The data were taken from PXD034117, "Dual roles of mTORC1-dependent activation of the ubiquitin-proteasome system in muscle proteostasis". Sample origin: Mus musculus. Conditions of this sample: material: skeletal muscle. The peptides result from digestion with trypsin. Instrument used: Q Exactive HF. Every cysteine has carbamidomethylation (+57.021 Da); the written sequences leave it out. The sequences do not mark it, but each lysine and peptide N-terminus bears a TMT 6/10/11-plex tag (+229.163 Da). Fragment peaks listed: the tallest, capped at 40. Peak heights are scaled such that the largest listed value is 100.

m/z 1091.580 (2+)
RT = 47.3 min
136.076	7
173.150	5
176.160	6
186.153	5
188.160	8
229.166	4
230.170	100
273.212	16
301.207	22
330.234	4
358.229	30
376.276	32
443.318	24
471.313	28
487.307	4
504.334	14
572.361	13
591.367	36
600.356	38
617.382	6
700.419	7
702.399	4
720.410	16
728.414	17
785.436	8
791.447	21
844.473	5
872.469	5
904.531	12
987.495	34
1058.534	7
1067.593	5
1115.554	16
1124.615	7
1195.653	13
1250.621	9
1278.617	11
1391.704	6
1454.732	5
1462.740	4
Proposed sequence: AGLEQGSDAGYLAESQK - 99%
Chemical formula: C88[13C]8H154N22[15N]2O33; Calculated mass: 2181.1319 Da; Explained intensity: 95%; Cleavages seen: 16 of 16; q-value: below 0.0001; From protein: Trifunctional enzyme subunit alpha, mitochondrial (Hadha, Q8BMS1); Protein positions: 310-326; Protein's organism: Mus musculus; Residues whose order the peaks leave open: none
Fragment annotation:
- imm(Y), 136.076
- cleaved tag, 230.170
- a1+, 273.212
- b1+, 301.207
- a2+, 330.234
- b2+, 358.229
- y1+, 376.276
- a3+, 443.318
- b3+, 471.313
- y2-NH3+, 487.307
- y2+, 504.334
- a4+, 572.361
- y3+, 591.367
- b4+, 600.356
- a5+, 700.419
- y4-H2O+, 702.399
- y4+, 720.410
- b5+, 728.414
- b6+, 785.436
- y5+, 791.447
- a7+, 844.473
- b7+, 872.469
- y6+, 904.531
- b8+, 987.495
- b9+, 1058.534
- y7+, 1067.593
- b10+, 1115.554
- y8+, 1124.615
- y9+, 1195.653
- a11+, 1250.621
- b11+, 1278.617
- b12+, 1391.704
- y12+, 1454.732
- b13+, 1462.740